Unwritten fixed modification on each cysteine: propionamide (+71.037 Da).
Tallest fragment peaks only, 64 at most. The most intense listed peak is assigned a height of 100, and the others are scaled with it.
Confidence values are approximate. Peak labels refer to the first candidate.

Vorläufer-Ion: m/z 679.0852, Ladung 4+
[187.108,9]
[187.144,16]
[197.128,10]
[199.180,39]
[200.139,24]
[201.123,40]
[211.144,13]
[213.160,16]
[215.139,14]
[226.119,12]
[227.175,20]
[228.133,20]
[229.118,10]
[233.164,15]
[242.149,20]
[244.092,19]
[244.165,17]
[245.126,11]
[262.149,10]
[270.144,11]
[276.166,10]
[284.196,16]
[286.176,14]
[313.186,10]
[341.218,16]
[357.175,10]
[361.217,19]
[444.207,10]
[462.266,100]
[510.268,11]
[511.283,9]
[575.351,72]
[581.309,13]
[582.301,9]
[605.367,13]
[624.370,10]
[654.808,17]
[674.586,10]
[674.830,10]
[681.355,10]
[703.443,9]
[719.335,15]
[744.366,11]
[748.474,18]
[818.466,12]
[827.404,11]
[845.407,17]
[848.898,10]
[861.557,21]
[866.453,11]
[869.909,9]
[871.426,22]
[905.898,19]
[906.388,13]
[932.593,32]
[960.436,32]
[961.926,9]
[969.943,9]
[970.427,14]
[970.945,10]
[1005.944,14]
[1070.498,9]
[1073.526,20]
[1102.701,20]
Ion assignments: y2 +SR (262.149) | y3 +V (361.217) | y4 +T (462.266) | y5 +L (575.351) | y6 +K (703.443) | y7 +D (818.466) | y10^2 +SEE (582.301) | b2 +SL (201.123) | b4 +QD (444.207) | y2-17 (245.126) | y19-17^2 (1070.498) | precursor-18^4 (674.586) | precursor-17^4 (674.830) | int(ILG) (284.196) | int(LQD) (357.175)
Best candidate: SLQDIIAILGMDELSEEDKLTVSR + a calcium ion in place of two protons (+37.947 Da) (site open) - 40%

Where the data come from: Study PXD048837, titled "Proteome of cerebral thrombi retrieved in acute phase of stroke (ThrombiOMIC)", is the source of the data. The sample originates from Homo sapiens. Conditions of this sample: material: cerebral thrombus; clinical group: acute ischemic stroke with large vessel occlusion; treatment: mechanical thrombectomy; extract: gel portion 130-40 kDa, in-gel tryptic digest. Digestion enzyme: trypsin. Setup: Q Exactive, HCD.